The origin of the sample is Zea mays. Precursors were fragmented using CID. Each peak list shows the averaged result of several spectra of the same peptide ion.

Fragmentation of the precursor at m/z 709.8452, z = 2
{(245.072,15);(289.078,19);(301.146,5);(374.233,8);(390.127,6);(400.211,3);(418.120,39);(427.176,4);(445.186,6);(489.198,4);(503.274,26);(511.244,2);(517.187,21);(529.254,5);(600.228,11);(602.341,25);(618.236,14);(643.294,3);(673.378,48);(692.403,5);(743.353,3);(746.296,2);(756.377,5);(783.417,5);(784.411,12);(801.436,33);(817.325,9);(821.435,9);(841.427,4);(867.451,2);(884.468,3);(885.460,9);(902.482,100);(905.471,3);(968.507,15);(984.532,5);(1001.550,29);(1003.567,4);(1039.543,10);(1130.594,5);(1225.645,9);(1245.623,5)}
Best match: [Acetyl]-MDEVTQAVENLK
Conf.: 99%
Mods: acetylation on the N-terminus; Elemental formula: C59H99N15O23S; Matched intensity: 85%; Bonds covered: 9 of 11; Order taken from the database: N10-K12
What each peak is:
y8 902.482
y6 673.378
b3 418.120
y7 801.436
y9 1001.550
y4 503.274
y5 602.341
b4 517.187
b2 289.078
internal DE 245.072
b5 618.236
y7-NH3 784.411
b5-H2O 600.228
y8-NH3 885.460
b7 817.325
y3 374.233
a3 390.127
internal DEVT 445.186
y11 1245.623
y10 1130.594
y7-H2O 783.417
y9-NH3 984.532
internal TQA 301.146
a4 489.198
y8-H2O 884.468
internal VTQA 400.211
b6 746.296